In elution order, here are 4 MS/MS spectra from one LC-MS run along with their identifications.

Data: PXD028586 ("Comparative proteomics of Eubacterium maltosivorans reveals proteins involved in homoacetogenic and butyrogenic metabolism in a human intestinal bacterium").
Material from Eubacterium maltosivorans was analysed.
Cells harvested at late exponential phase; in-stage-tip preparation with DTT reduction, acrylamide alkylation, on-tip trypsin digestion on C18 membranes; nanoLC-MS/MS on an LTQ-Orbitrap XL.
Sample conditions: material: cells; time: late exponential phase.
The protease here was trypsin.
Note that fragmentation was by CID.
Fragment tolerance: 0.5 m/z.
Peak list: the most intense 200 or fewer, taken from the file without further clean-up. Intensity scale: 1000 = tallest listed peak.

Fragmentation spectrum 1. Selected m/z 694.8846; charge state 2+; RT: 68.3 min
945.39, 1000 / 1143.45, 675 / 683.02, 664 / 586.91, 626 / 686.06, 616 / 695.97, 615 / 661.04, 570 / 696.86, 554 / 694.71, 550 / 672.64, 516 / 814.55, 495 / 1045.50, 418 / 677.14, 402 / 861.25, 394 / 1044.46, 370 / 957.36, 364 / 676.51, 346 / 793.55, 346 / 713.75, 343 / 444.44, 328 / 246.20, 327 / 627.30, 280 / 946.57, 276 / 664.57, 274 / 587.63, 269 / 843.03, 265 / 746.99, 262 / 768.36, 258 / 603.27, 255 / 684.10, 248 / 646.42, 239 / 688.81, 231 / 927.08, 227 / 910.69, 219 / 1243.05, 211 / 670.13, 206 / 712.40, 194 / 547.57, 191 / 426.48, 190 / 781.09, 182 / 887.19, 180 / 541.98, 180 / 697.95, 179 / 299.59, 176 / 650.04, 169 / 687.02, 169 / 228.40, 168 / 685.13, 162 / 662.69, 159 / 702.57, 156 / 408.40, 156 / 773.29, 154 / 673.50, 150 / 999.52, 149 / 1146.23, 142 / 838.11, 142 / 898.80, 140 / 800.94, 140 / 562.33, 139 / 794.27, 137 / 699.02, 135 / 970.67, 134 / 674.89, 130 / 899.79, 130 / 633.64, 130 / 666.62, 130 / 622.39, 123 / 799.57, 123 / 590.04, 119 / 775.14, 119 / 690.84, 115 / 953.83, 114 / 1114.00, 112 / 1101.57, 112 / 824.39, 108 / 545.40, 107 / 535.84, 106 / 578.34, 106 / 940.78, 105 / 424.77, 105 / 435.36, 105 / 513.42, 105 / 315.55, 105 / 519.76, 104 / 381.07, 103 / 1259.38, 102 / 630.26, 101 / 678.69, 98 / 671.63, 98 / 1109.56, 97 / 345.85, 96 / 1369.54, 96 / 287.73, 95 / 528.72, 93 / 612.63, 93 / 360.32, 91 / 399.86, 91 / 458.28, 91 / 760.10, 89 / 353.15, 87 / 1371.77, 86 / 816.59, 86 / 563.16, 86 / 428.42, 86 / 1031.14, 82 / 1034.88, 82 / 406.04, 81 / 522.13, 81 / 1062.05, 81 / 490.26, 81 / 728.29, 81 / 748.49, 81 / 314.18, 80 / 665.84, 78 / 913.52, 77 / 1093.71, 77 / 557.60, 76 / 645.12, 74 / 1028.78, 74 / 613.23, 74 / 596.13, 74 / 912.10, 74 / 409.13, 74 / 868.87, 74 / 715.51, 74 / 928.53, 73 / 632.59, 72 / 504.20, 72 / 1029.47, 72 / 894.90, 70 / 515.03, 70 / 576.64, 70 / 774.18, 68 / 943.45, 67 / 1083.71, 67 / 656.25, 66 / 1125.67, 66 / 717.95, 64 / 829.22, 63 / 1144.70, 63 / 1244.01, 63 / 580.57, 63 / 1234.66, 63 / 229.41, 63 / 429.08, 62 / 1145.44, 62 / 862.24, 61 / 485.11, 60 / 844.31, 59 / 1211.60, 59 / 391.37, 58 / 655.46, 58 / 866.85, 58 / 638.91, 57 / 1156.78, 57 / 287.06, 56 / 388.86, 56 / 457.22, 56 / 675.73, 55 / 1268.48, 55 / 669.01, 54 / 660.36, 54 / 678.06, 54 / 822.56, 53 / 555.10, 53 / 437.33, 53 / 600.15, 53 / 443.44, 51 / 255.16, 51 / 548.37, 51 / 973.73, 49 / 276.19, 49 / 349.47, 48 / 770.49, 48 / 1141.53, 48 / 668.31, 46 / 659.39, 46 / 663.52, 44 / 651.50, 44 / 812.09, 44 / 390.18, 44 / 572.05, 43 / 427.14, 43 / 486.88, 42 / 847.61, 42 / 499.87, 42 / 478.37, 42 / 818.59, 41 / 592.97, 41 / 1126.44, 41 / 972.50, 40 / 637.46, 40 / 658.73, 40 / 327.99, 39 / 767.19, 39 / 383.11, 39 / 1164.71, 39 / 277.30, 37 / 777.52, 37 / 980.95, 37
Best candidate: SEKVTQLIEDVK (confidence 0.99)
Modifications: none
Molecular formula: C60H105N15O22
Calculated mass: 1387.7559 Da
Species: Eubacterium maltosivorans
Measured neutral mass: 1387.755 Da
Residues whose order the peaks leave open: S1-E2, Q6-L7, E9-D10, V11-K12
Marked peaks:
246.20,y2+
490.26,y4+
603.27,y5+
844.31,y7+
945.39,y8+
1044.46,y9+
586.91,y10++
1143.45,b10+
327.99,b3-NH3+
427.14,b4-NH3+
656.25,b6-NH3+
768.36,b7-H2O+
686.06,precursor-H2O++
946.57,y8+ isotope

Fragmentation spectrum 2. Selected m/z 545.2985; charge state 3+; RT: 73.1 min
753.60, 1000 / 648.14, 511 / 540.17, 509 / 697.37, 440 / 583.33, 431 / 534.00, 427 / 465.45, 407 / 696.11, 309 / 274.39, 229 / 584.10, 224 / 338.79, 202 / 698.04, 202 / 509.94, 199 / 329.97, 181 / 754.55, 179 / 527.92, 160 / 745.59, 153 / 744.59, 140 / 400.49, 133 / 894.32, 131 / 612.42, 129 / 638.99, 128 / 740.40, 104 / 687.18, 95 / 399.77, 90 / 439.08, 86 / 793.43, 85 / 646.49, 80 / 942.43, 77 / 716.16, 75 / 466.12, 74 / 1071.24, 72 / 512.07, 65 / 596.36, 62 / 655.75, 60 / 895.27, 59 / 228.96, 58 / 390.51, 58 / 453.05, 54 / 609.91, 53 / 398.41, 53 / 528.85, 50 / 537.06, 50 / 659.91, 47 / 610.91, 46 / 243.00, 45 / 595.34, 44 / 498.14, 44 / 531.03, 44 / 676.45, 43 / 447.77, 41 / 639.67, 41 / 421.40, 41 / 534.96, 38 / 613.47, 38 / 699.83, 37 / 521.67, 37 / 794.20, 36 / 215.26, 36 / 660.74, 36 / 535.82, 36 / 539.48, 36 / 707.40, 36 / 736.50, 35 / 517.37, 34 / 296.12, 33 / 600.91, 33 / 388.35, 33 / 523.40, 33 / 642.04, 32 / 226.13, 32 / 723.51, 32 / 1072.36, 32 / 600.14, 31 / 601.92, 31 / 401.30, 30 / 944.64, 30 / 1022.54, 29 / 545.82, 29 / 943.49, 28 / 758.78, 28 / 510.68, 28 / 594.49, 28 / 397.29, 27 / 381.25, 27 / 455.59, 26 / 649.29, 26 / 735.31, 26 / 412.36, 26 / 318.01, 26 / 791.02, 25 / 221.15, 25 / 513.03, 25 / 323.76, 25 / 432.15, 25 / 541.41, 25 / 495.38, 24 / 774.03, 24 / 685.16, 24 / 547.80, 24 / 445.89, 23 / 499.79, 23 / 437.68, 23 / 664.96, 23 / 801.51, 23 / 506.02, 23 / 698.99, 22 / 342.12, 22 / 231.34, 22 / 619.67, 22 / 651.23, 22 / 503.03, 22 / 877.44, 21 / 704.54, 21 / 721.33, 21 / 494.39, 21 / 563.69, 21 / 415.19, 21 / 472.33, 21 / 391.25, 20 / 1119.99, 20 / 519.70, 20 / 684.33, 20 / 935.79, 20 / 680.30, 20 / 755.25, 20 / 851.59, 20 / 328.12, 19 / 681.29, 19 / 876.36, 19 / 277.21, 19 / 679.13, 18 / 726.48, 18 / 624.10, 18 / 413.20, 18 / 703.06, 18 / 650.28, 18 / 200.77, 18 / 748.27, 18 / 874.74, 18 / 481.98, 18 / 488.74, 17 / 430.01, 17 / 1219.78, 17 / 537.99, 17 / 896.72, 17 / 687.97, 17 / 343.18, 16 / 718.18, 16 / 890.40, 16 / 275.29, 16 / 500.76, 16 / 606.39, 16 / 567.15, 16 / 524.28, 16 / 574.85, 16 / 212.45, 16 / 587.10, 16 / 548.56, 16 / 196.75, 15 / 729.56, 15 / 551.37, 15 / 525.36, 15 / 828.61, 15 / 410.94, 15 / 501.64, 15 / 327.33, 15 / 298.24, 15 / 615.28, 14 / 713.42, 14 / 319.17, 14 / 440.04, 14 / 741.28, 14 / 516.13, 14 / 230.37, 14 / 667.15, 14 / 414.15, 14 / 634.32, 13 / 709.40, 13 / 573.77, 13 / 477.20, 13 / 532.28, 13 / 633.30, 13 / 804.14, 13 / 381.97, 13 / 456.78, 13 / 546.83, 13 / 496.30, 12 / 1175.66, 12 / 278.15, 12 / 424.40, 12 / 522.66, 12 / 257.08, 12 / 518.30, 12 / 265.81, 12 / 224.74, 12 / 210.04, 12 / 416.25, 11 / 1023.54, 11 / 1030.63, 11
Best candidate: KDATPVKTFEELAGK (confidence 0.99)
Modifications: none
Molecular formula: C73H120N18O24
Calculated mass: 1632.8723 Da
Species: Eubacterium maltosivorans
Measured neutral mass: 1632.874 Da
Residues whose order the peaks leave open: A3-V6, F9-E10, E11-K15
Marked peaks:
517.37,y5+
793.43,y7+
894.32,y8+
1022.54,y9+
696.11,y13++
753.60,y14++
612.42,b6+
740.40,b7+
439.08,y8-H2O++ or y8-NH3++
687.18,y13-H2O++ or y13-NH3++
744.59,b14++ or y14-H2O++
518.30,y5+ isotope
613.47,b6+ isotope
741.28,b7+ isotope
895.27,y8+ isotope
1023.54,y9+ isotope

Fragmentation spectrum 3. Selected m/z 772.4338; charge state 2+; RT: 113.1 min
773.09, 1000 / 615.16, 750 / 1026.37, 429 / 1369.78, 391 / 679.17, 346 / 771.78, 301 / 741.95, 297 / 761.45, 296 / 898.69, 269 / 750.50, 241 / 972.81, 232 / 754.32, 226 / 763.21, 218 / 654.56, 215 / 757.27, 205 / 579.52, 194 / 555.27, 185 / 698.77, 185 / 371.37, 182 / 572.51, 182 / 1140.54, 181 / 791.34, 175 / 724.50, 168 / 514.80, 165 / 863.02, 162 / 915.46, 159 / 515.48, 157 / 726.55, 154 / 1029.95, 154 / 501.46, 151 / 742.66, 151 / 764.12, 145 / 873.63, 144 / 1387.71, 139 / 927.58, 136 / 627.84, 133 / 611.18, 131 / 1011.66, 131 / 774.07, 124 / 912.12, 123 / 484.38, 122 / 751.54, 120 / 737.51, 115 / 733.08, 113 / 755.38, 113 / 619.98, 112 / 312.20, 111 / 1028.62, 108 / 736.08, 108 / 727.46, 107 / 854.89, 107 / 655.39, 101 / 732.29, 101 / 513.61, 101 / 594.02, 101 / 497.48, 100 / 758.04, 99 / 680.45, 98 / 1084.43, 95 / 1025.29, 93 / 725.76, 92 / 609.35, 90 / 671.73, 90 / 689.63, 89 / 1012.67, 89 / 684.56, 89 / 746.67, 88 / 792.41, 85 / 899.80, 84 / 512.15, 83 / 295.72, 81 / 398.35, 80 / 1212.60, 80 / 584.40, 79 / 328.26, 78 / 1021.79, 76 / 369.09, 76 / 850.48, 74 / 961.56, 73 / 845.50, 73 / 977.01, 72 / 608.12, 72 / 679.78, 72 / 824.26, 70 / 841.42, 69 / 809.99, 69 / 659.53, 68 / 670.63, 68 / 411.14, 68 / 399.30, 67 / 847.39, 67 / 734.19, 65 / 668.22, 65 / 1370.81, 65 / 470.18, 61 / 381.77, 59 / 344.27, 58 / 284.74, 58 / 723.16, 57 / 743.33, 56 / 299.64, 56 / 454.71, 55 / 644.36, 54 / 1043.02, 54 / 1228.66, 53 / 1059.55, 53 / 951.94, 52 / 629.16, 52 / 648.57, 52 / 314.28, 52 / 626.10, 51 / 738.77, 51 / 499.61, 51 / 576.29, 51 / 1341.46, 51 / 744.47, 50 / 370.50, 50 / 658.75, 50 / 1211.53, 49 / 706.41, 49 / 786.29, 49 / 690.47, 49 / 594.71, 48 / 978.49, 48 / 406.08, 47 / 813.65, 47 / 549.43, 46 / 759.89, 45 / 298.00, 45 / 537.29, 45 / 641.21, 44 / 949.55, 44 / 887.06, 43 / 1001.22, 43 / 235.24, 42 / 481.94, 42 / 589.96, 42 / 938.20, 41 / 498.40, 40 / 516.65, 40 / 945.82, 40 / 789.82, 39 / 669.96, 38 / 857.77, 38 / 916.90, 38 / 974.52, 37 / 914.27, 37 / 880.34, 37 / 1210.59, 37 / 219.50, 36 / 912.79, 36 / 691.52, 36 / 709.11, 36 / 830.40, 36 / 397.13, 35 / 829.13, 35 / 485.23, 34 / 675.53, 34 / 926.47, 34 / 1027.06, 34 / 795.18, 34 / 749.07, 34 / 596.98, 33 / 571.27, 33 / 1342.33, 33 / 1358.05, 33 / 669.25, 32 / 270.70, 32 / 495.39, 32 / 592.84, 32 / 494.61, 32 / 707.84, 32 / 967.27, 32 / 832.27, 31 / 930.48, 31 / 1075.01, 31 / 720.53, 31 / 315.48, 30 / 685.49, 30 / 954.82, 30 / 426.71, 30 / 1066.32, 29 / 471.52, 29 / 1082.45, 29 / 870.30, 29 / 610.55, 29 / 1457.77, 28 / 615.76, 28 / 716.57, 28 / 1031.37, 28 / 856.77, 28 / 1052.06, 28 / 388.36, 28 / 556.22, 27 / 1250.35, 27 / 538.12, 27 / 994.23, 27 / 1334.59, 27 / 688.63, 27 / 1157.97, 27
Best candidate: SVEAEIMLVAIGRR (confidence 0.99)
Modifications: none
Molecular formula: C66H118N20O20S
Calculated mass: 1542.8552 Da
Species: Eubacterium maltosivorans
Measured neutral mass: 1542.853 Da
Residues whose order the peaks leave open: S1-V2, I6-L8, G12-R13
Marked peaks:
388.36,y3+
501.46,y4+
572.51,y5+
671.73,y6+
1028.62,y9+
579.52,y10++
615.16,y11++
679.78,y12++
873.63,b8+
972.81,b9+
1369.78,b13+
314.28,y2-NH3+
371.37,y3-NH3+
484.38,y4-NH3+
654.56,y6-NH3+
898.69,y8-NH3+
485.23,y4-NH3+ isotope
655.39,y6-NH3+ isotope
899.80,y8-NH3+ isotope
1370.81,b13+ isotope

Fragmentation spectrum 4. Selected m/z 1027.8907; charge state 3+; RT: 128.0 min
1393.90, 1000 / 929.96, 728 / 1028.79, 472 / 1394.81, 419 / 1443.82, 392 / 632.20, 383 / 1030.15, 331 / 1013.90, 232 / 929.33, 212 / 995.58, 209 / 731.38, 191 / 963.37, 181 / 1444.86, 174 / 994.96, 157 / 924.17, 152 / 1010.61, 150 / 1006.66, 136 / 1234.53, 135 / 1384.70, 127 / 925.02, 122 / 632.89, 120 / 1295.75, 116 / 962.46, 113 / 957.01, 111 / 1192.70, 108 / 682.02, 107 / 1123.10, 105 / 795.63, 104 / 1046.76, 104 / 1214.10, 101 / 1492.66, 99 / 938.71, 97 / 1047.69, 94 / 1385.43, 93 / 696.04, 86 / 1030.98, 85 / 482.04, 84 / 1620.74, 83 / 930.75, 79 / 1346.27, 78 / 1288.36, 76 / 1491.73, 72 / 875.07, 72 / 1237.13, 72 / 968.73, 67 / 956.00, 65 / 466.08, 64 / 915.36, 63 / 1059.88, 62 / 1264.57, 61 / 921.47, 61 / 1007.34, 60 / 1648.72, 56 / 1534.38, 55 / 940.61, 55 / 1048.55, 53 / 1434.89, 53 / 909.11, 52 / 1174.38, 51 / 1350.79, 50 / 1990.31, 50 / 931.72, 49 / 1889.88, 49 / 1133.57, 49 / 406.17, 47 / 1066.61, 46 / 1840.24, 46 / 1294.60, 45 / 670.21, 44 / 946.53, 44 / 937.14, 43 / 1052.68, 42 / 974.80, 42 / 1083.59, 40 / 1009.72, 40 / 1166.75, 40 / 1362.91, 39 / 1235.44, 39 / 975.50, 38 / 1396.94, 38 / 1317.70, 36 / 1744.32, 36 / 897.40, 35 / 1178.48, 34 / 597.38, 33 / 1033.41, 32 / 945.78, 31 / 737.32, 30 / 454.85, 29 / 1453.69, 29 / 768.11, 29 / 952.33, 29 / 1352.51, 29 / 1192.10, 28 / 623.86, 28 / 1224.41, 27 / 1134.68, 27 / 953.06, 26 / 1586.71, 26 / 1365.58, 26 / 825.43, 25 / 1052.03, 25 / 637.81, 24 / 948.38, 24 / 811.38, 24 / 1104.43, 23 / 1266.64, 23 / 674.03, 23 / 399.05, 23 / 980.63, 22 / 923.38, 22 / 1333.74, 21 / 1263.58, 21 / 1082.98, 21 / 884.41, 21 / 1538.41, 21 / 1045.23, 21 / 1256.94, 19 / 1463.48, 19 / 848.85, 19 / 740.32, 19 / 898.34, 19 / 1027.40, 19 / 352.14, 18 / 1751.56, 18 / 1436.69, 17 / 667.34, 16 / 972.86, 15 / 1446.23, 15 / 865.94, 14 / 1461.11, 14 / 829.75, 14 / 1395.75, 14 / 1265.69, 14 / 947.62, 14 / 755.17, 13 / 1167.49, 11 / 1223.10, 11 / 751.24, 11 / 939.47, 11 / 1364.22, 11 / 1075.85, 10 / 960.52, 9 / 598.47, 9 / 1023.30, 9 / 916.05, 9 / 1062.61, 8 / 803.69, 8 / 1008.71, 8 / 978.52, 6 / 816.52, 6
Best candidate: VPVPTGSLTQLVAVVEGTVTADQVNEAMKK (confidence 0.90)
Modifications: none
Molecular formula: C134H229N35O45S
Calculated mass: 3080.6428 Da
Species: Eubacterium maltosivorans
Measured neutral mass: 3080.650 Da
Residues whose order the peaks leave open: V1-V3, P4-Q10, L11-V12, A13-V14, E16-T18, D22-A27, M28-K30
Marked peaks:
406.17,y3+
1133.57,y10+
1234.53,y11+
1333.74,y12+
1620.74,y15+
1889.88,y18+
945.78,y18++
1393.90,y27++
929.96,y27+++
980.63,b10+
1192.70,b12+
1362.91,b14+
682.02,b14++
731.38,b15++
875.07,b18++
1010.61,b21++
1384.70,y27-H2O++
963.37,b10-NH3+
1123.10,b23-H2O++
962.46,b10-H2O+ or y28+++
994.96,y19++ or y29+++
1214.10,y23-NH3++ or y23-H2O++
1134.68,y10+ isotope
1235.44,y11+ isotope